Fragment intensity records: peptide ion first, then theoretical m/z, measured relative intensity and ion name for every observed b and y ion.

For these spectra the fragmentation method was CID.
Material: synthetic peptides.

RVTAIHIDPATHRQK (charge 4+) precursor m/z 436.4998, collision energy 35
* mz: 138.089, int: 1 <y2²⁺>
* mz: 144.429, int: 1 <y3³⁺>
* mz: 147.113, int: 1 <y1>
* mz: 179.116, int: 1 <b3²⁺>
* mz: 190.115, int: 1 <y4³⁺>
* mz: 216.140, int: 1 <y3²⁺>
* mz: 247.477, int: 1 <y6³⁺>
* mz: 256.177, int: 1 <b2>
* mz: 271.176, int: 1 <b5²⁺>
* mz: 284.669, int: 4 <y4²⁺>
* mz: 318.170, int: 1 <y8³⁺>
* mz: 335.193, int: 4 <y5²⁺>
* mz: 335.194, int: 4 <b9³⁺>
* mz: 357.224, int: 1 <b3>
* mz: 358.873, int: 1 <b10³⁺>
* mz: 370.712, int: 1 <y6²⁺>
* mz: 392.556, int: 1 <b11³⁺>
* mz: 396.248, int: 6 <b7²⁺>
* mz: 401.551, int: 23 <y10³⁺>
* mz: 419.238, int: 81 <y7²⁺>
* mz: 428.262, int: 7 <b4>
* mz: 431.272, int: 1 <y3>
* mz: 438.242, int: 1 <b12³⁺>
* mz: 439.246, int: 1 <y11³⁺>
* mz: 453.761, int: 100 <b8²⁺>
* mz: 476.752, int: 9 <y8²⁺>
* mz: 490.276, int: 3 <b13³⁺>
* mz: 496.607, int: 1 <y13³⁺>
* mz: 502.288, int: 6 <b9²⁺>
* mz: 529.630, int: 1 <y14³⁺>
* mz: 533.294, int: 35 <y9²⁺>
* mz: 537.806, int: 8 <b10²⁺>
* mz: 541.346, int: 34 <b5>
* mz: 568.331, int: 5 <y4>
* mz: 588.330, int: 2 <b11²⁺>
* mz: 601.823, int: 6 <y10²⁺>
* mz: 656.860, int: 1 <b12²⁺>
* mz: 658.365, int: 1 <y11²⁺>
* mz: 669.379, int: 3 <y5>
* mz: 678.405, int: 3 <b6>
* mz: 693.884, int: 1 <y12²⁺>
* mz: 734.910, int: 1 <b13²⁺>
* mz: 740.416, int: 1 <y6>
* mz: 744.408, int: 1 <y13²⁺>
* mz: 791.489, int: 1 <b7>
* mz: 793.942, int: 1 <y14²⁺>
* mz: 837.469, int: 2 <y7>
* mz: 906.516, int: 1 <b8>
* mz: 952.496, int: 1 <y8>
* mz: 1003.568, int: 1 <b9>
* mz: 1065.580, int: 1 <y9>
* mz: 1074.605, int: 1 <b10>

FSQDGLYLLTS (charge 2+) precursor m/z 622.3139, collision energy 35
* mz: 207.098, int: 9 <y2>
* mz: 235.108, int: 7 <b2>
* mz: 320.182, int: 3 <y3>
* mz: 363.166, int: 1 <b3>
* mz: 433.266, int: 12 <y4>
* mz: 478.193, int: 3 <b4>
* mz: 535.215, int: 3 <b5>
* mz: 596.329, int: 100 <y5>
* mz: 648.299, int: 88 <b6>
* mz: 709.413, int: 1 <y6>
* mz: 766.435, int: 2 <y7>
* mz: 811.362, int: 19 <b7>
* mz: 881.461, int: 1 <y8>
* mz: 924.446, int: 8 <b8>
* mz: 1009.520, int: 1 <y9>
* mz: 1037.530, int: 11 <b9>
* mz: 1096.552, int: 1 <y10>
* mz: 1138.578, int: 2 <b10>

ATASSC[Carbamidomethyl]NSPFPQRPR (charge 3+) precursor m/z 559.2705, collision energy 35
* mz: 173.092, int: 3 <b2>
* mz: 175.119, int: 2 <y1>
* mz: 244.129, int: 2 <b3>
* mz: 272.172, int: 2 <y2>
* mz: 327.196, int: 2 <y5²⁺>
* mz: 331.161, int: 3 <b4>
* mz: 400.730, int: 3 <y6²⁺>
* mz: 418.193, int: 2 <b5>
* mz: 428.273, int: 2 <y3>
* mz: 449.256, int: 5 <y7²⁺>
* mz: 492.772, int: 4 <y8²⁺>
* mz: 549.794, int: 19 <y9²⁺>
* mz: 629.809, int: 12 <y10²⁺>
* mz: 653.384, int: 1 <y5>
* mz: 673.325, int: 19 <y11²⁺>
* mz: 692.267, int: 2 <b7>
* mz: 702.820, int: 2 <b13²⁺>
* mz: 716.841, int: 48 <y12²⁺>
* mz: 752.360, int: 100 <y13²⁺>
* mz: 779.299, int: 1 <b8>
* mz: 800.453, int: 1 <y6>
* mz: 802.884, int: 2 <y14²⁺>
* mz: 876.352, int: 1 <b9>
* mz: 897.505, int: 1 <y7>
* mz: 984.537, int: 1 <y8>

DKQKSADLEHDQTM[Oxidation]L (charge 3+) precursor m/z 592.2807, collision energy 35
* mz: 244.129, int: 1 <b2>
* mz: 279.137, int: 5 <y2>
* mz: 294.161, int: 1 <b5²⁺>
* mz: 329.680, int: 1 <b6²⁺>
* mz: 372.188, int: 1 <b3>
* mz: 380.185, int: 3 <y3>
* mz: 387.193, int: 5 <b7²⁺>
* mz: 443.735, int: 1 <b8²⁺>
* mz: 445.190, int: 1 <y7²⁺>
* mz: 501.732, int: 2 <y8²⁺>
* mz: 508.244, int: 3 <y4>
* mz: 508.256, int: 3 <b9²⁺>
* mz: 559.245, int: 3 <y9²⁺>
* mz: 576.786, int: 4 <b10²⁺>
* mz: 623.271, int: 1 <y5>
* mz: 634.299, int: 7 <b11²⁺>
* mz: 638.280, int: 1 <y11²⁺>
* mz: 658.352, int: 1 <b6>
* mz: 698.329, int: 17 <b12²⁺>
* mz: 702.327, int: 2 <y12²⁺>
* mz: 748.852, int: 41 <b13²⁺>
* mz: 760.329, int: 1 <y6>
* mz: 766.357, int: 4 <y13²⁺>
* mz: 773.379, int: 2 <b7>
* mz: 822.370, int: 100 <b14²⁺>
* mz: 830.404, int: 1 <y14²⁺>
* mz: 886.463, int: 1 <b8>
* mz: 889.372, int: 1 <y7>
* mz: 1002.456, int: 1 <y8>
* mz: 1015.505, int: 1 <b9>
* mz: 1117.483, int: 1 <y9>
* mz: 1152.564, int: 1 <b10>
* mz: 1188.520, int: 1 <y10>
* mz: 1267.591, int: 1 <b11>
* mz: 1275.552, int: 1 <y11>

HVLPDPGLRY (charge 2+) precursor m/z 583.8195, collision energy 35
* mz: 182.081, int: 1 <y1>
* mz: 237.135, int: 16 <b2>
* mz: 330.179, int: 1 <b6²⁺>
* mz: 338.182, int: 1 <y2>
* mz: 350.219, int: 15 <b3>
* mz: 360.687, int: 1 <y6²⁺>
* mz: 409.214, int: 1 <y7²⁺>
* mz: 415.232, int: 1 <b8²⁺>
* mz: 447.271, int: 1 <b4>
* mz: 451.266, int: 1 <y3>
* mz: 465.756, int: 1 <y8²⁺>
* mz: 493.283, int: 2 <b9²⁺>
* mz: 508.288, int: 1 <y4>
* mz: 515.290, int: 1 <y9²⁺>
* mz: 562.298, int: 63 <b5>
* mz: 605.341, int: 100 <y5>
* mz: 716.373, int: 1 <b7>
* mz: 720.367, int: 1 <y6>
* mz: 817.420, int: 23 <y7>
* mz: 829.457, int: 1 <b8>
* mz: 930.504, int: 31 <y8>
* mz: 985.558, int: 1 <b9>
* mz: 1029.573, int: 3 <y9>

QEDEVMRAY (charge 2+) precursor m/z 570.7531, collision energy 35
* mz: 182.081, int: 11 <y1>
* mz: 253.118, int: 13 <y2>
* mz: 258.108, int: 6 <b2>
* mz: 320.168, int: 1 <y5²⁺>
* mz: 373.135, int: 2 <b3>
* mz: 384.689, int: 1 <y6²⁺>
* mz: 409.219, int: 66 <y3>
* mz: 442.203, int: 2 <y7²⁺>
* mz: 444.698, int: 6 <b7²⁺>
* mz: 480.216, int: 28 <b8²⁺>
* mz: 502.178, int: 5 <b4>
* mz: 506.724, int: 1 <y8²⁺>
* mz: 540.260, int: 100 <y4>
* mz: 601.246, int: 5 <b5>
* mz: 639.328, int: 46 <y5>
* mz: 732.287, int: 3 <b6>
* mz: 768.371, int: 9 <y6>
* mz: 883.398, int: 24 <y7>
* mz: 888.388, int: 5 <b7>
* mz: 959.425, int: 4 <b8>
* mz: 1012.440, int: 1 <y8>

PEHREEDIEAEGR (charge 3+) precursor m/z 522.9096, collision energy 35
* mz: 175.119, int: 2 <y1>
* mz: 181.095, int: 1 <y3²⁺>
* mz: 216.614, int: 1 <y4²⁺>
* mz: 227.103, int: 8 <b2>
* mz: 232.140, int: 19 <y2>
* mz: 260.635, int: 1 <b4²⁺>
* mz: 281.135, int: 1 <y5²⁺>
* mz: 325.156, int: 3 <b5²⁺>
* mz: 337.677, int: 1 <y6²⁺>
* mz: 361.183, int: 7 <y3>
* mz: 364.162, int: 2 <b3>
* mz: 389.678, int: 9 <b6²⁺>
* mz: 395.190, int: 1 <y7²⁺>
* mz: 432.220, int: 31 <y4>
* mz: 447.191, int: 50 <b7²⁺>
* mz: 459.712, int: 1 <y8²⁺>
* mz: 503.733, int: 40 <b8²⁺>
* mz: 520.263, int: 1 <b4>
* mz: 561.263, int: 36 <y5>
* mz: 568.254, int: 19 <b9²⁺>
* mz: 602.284, int: 14 <y10²⁺>
* mz: 603.773, int: 14 <b10²⁺>
* mz: 649.305, int: 1 <b5>
* mz: 668.294, int: 14 <b11²⁺>
* mz: 670.813, int: 100 <y11²⁺>
* mz: 674.347, int: 25 <y6>
* mz: 696.805, int: 1 <b12²⁺>
* mz: 735.334, int: 26 <y12²⁺>
* mz: 778.348, int: 2 <b6>
* mz: 789.374, int: 5 <y7>
* mz: 893.375, int: 7 <b7>
* mz: 918.416, int: 1 <y8>
* mz: 1006.459, int: 2 <b8>
* mz: 1047.459, int: 1 <y9>
* mz: 1135.501, int: 1 <b9>
* mz: 1206.539, int: 1 <b10>

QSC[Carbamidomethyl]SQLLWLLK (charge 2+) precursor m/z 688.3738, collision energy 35
* mz: 216.098, int: 2 <b2>
* mz: 260.197, int: 15 <y2>
* mz: 373.281, int: 46 <y3>
* mz: 376.129, int: 7 <b3>
* mz: 393.268, int: 1 <y6²⁺>
* mz: 457.297, int: 1 <y7²⁺>
* mz: 463.161, int: 5 <b4>
* mz: 559.360, int: 100 <y4>
* mz: 580.828, int: 9 <y9²⁺>
* mz: 591.219, int: 4 <b5>
* mz: 624.344, int: 5 <y10²⁺>
* mz: 672.444, int: 53 <y5>
* mz: 704.303, int: 2 <b6>
* mz: 785.528, int: 38 <y6>
* mz: 817.387, int: 11 <b7>
* mz: 913.587, int: 12 <y7>
* mz: 1000.619, int: 15 <y8>
* mz: 1003.467, int: 12 <b8>
* mz: 1116.551, int: 7 <b9>
* mz: 1160.650, int: 14 <y9>
* mz: 1229.635, int: 10 <b10>
* mz: 1247.682, int: 2 <y10>